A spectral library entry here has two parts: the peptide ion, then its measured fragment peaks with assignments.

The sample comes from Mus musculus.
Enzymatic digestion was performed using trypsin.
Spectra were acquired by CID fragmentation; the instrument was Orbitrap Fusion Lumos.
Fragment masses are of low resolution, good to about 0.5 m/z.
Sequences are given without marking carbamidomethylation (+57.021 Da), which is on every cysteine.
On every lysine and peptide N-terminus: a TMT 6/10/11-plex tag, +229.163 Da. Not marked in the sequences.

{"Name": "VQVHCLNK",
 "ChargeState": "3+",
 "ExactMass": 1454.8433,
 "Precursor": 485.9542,
 "mzs": [230.12, 287.18, 301.12, 302.16, 329.20, 330.17, 333.41, 347.36, 358.21, 373.44, 376.22, 381.55, 382.35, 400.20, 401.20, 413.38, 416.00, 427.42, 428.33, 429.22, 433.71, 438.10, 442.34, 451.17, 451.87, 455.09, 457.24, 458.26, 468.15, 469.07, 470.36, 471.29, 471.99, 473.11, 475.06, 476.32, 477.32, 478.17, 480.45, 541.07, 541.70, 556.26, 557.32, 564.63, 565.43, 587.62, 594.90, 595.69, 596.39, 603.28, 604.35, 614.43, 649.69, 650.63, 651.61, 685.41, 693.31, 694.36, 742.43, 763.35, 764.37, 813.46, 814.50, 816.54],
 "intensities": [31, 10, 14, 5, 23, 13, 11, 19, 15, 6, 27, 7, 10, 5, 5, 19, 10, 41, 8, 64, 8, 6, 8, 23, 16, 6, 6, 32, 13, 15, 12, 7, 5, 13, 8, 15, 13, 8, 10, 7, 5, 23, 7, 100, 15, 6, 6, 5, 7, 16, 14, 5, 18, 27, 22, 9, 9, 6, 5, 10, 7, 9, 12, 7],
 "ann": ["", "", "a1 or y5+++", "", "b1", "", "", "b4++", "y1-H2O", "", "y1", "", "y4++", "", "", "", "", "b5++", "", "a2", "", "", "", "y5++", "", "", "b2", "", "", "", "", "", "", "", "", "", "", "", "", "", "", "b3", "b3 13C", "y7++", "", "", "", "", "", "y3", "", "", "", "", "", "", "b4", "", "", "y4", "", "", "", ""]}
Reliability: fairly confident

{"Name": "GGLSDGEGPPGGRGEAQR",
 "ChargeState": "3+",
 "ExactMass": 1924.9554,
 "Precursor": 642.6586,
 "mzs": [374.14, 387.03, 425.56, 429.25, 455.77, 457.20, 464.10, 503.48, 504.31, 505.05, 512.99, 524.17, 532.71, 541.39, 544.25, 560.22, 561.40, 587.16, 616.69, 622.87, 625.51, 627.54, 629.04, 634.46, 636.70, 658.27, 659.34, 660.37, 684.12, 712.36, 716.34, 735.43, 762.70, 776.96, 798.63, 804.03, 812.55, 813.31, 814.35, 817.47, 818.41, 820.92, 844.47, 845.43, 846.37, 848.82, 849.48, 862.52, 867.56, 875.63, 876.57, 877.62, 884.68, 885.59, 886.53, 894.44, 902.42, 903.38, 907.40, 910.41, 911.45, 1007.53, 1064.39, 1093.54],
 "intensities": [8, 1, 2, 2, 2, 4, 2, 1, 11, 1, 9, 2, 12, 100, 3, 4, 2, 2, 2, 2, 5, 3, 2, 51, 4, 1, 42, 9, 3, 2, 3, 2, 2, 19, 1, 2, 3, 2, 1, 5, 1, 3, 3, 35, 10, 6, 2, 5, 5, 2, 26, 2, 17, 25, 12, 1, 13, 5, 2, 10, 4, 2, 2, 2],
 "ann": ["y3", "", "", "", "", "b3", "", "", "", "", "y10++", "", "y11-NH3++ or y11-H2O++", "y11++", "b4", "y5", "y5 13C", "", "", "", "", "", "", "y13++", "", "", "b5", "b5 13C", "", "", "", "", "", "b15++", "", "", "", "", "", "", "", "", "", "b7", "b7 13C", "", "", "", "", "", "b17++", "", "", "", "", "", "b8", "b8 13C", "", "y9-NH3", "y9-NH3 13C", "y10-NH3", "", ""]}
Reliability: confident

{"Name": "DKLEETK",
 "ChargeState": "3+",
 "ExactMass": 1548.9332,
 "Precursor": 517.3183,
 "mzs": [230.17, 248.15, 337.93, 345.18, 351.91, 376.25, 377.21, 394.51, 408.39, 444.24, 459.07, 463.27, 464.35, 472.97, 473.85, 477.24, 478.28, 486.65, 489.03, 491.04, 492.95, 494.98, 496.38, 499.55, 501.43, 502.97, 505.78, 508.89, 509.77, 511.58, 523.54, 534.35, 535.31, 537.56, 544.04, 544.77, 574.02, 579.35, 587.96, 596.76, 597.46, 601.53, 603.73, 606.31, 607.30, 652.33, 661.20, 673.86, 677.32, 687.60, 688.44, 689.56, 690.35, 697.04, 698.10, 698.90, 711.41, 735.45, 747.34, 805.43, 860.48, 876.45, 877.46, 879.50],
 "intensities": [9, 3, 3, 8, 5, 12, 3, 5, 12, 11, 5, 6, 3, 24, 3, 9, 4, 3, 2, 22, 2, 3, 3, 3, 3, 11, 6, 23, 2, 13, 3, 5, 5, 14, 4, 6, 3, 2, 12, 3, 6, 3, 23, 10, 7, 4, 11, 4, 3, 4, 9, 9, 4, 100, 59, 40, 2, 3, 3, 3, 3, 5, 6, 6],
 "ann": ["", "", "", "b1", "", "y1", "y1 13C", "", "b3++", "", "", "", "", "b4++", "", "y2", "y2 13C", "", "", "", "", "", "", "", "", "", "", "", "", "precursor-H2O+++", "", "", "", "b5++", "", "", "", "", "b6++", "", "", "", "y6++", "y3", "", "", "", "", "", "", "", "", "", "", "", "", "", "y4", "", "", "", "", "", ""]}
Reliability: confident

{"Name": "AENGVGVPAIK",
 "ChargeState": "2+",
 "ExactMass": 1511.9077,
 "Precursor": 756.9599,
 "mzs": [230.12, 376.28, 430.25, 458.32, 472.23, 489.34, 544.21, 601.34, 626.07, 628.70, 642.33, 648.10, 657.42, 658.35, 659.42, 672.37, 678.61, 686.91, 700.33, 701.27, 703.14, 707.02, 711.29, 713.24, 714.34, 715.73, 721.32, 724.55, 725.32, 726.16, 727.09, 728.25, 729.36, 730.26, 732.42, 735.00, 735.86, 736.85, 739.02, 740.14, 741.14, 742.22, 743.02, 744.14, 745.08, 748.16, 813.48, 814.29, 828.43, 856.46, 857.44, 877.71, 888.15, 888.94, 969.56, 1024.56, 1083.55, 1137.61, 1283.72, 1354.70, 1355.76, 1356.72, 1357.72, 1358.78],
 "intensities": [10, 25, 10, 8, 40, 14, 8, 17, 6, 13, 7, 6, 100, 18, 6, 14, 9, 7, 37, 8, 9, 6, 10, 9, 9, 6, 7, 33, 75, 9, 6, 9, 6, 13, 7, 20, 19, 7, 32, 10, 12, 8, 6, 6, 8, 36, 29, 7, 14, 67, 9, 11, 8, 19, 8, 12, 16, 15, 6, 7, 12, 6, 12, 12],
 "ann": ["", "y1", "b2", "", "", "y2", "b3", "b4", "", "", "", "", "y4", "y4 13C", "", "a5", "", "", "b5", "b5 13C", "", "", "", "", "", "", "", "", "", "", "", "", "", "", "", "", "", "", "", "", "", "", "", "", "", "precursor-H2O++", "y6", "y6 13C", "a7", "b7", "b7 13C", "", "", "", "y8", "b9", "y9", "b10", "", "", "", "", "", ""]}
Reliability: confident